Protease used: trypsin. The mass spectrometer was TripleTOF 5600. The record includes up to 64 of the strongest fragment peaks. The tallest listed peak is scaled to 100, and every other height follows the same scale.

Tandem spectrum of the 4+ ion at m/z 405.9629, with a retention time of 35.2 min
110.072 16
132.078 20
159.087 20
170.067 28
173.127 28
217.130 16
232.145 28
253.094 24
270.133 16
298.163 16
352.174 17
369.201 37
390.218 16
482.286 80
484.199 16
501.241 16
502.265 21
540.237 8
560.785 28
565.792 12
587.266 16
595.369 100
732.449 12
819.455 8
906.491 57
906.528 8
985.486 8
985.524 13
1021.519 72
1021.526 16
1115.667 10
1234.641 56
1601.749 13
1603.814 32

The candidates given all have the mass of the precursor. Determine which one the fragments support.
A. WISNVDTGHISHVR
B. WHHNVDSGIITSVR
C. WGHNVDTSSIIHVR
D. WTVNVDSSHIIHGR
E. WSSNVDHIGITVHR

D.

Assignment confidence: firm, 99%
Annotation: {"110.07": "H immonium", "232.15": "y2", "352.17": "y3-NH3", "369.20": "y3", "482.29": "y4", "501.24": "b4", "502.27": "y9-H2O 2+", "595.37": "y5", "819.46": "y7", "906.49": "y8", "1021.52": "y9", "1234.64": "y11"}